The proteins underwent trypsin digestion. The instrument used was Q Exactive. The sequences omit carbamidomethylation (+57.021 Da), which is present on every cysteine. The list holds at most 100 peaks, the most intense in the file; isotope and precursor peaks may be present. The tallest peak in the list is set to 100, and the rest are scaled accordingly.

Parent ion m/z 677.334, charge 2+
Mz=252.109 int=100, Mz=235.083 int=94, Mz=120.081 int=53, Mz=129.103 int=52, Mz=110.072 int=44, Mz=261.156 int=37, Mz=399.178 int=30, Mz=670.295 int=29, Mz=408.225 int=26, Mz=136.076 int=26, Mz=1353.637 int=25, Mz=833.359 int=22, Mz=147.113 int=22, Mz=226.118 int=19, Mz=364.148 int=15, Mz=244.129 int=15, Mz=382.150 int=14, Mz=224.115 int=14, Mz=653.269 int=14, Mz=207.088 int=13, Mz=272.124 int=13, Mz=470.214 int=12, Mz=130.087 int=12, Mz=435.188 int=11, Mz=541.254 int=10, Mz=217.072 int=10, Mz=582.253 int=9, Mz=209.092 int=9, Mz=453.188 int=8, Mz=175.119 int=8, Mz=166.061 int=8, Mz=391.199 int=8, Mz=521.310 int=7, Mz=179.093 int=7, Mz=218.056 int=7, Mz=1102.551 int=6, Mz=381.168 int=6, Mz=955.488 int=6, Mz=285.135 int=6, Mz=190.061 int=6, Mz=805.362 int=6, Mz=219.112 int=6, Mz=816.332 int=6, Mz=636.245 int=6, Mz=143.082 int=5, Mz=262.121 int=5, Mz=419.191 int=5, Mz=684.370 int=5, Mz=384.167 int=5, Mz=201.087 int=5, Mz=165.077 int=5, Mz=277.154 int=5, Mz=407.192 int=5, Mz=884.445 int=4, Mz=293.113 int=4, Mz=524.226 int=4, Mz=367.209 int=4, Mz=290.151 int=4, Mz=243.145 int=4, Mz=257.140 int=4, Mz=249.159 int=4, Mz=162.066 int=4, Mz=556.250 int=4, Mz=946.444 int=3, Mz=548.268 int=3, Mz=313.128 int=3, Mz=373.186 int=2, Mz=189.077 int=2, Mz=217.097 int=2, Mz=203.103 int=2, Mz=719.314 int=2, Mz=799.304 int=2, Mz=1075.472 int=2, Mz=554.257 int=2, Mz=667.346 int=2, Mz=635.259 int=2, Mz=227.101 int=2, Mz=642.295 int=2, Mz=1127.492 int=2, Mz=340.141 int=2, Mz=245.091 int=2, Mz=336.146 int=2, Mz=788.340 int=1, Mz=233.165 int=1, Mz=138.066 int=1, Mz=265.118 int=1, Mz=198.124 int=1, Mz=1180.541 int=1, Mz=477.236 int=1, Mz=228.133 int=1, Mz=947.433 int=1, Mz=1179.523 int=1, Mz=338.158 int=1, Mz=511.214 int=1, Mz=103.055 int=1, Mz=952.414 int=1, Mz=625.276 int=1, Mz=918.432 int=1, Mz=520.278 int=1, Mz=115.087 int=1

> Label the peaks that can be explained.
252.109 (b2) | 235.083 (b2-NH3) | 120.081 (imm F) | 129.103 (y1-H2O) | 110.072 (imm H) | 261.156 (y2) | 399.178 (b3) | 670.295 (b6) | 408.225 (y3) | 136.076 (imm Y) | 833.359 (b7) | 147.113 (y1) | 364.148 (int AEY) | 244.129 (y2-NH3) | 382.150 (b3-NH3) | 224.115 (a2) | 653.269 (b6-NH3) | 272.124 (int AAE) | 470.214 (b4) | 130.087 (y1-NH3) | 435.188 (int AAEY) | 541.254 (b5) | 453.188 (b4-NH3) | 391.199 (y3-NH3) | 521.310 (y4) | 1102.551 (y9) | 381.168 (b3-H2O) | 955.488 (y8) | 285.135 (int HF) | 805.362 (a7) | 219.112 (int FA) | 816.332 (b7-NH3) | 143.082 (int AA) | 262.121 (b5-H2O++) | 419.191 (int FAAE) | 684.370 (y5) | 201.087 (int AE) | 277.154 (int YI) | 884.445 (y7) | 293.113 (int EY) | 524.226 (b5-NH3) | 290.151 (int FAA) | 243.145 (y2-H2O) | 257.140 (int HF-CO) | 249.159 (int YI-CO) | 946.444 (b8) | 667.346 (y5-NH3) | 642.295 (a6) | 265.118 (int EY-CO) | 477.236 (int AEYI) | 115.087 (int AA-CO)

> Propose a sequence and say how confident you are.
NHFAAEYIFNK (0.99)

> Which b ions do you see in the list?
b2, b3, b4, b5, b6, b7 and b8.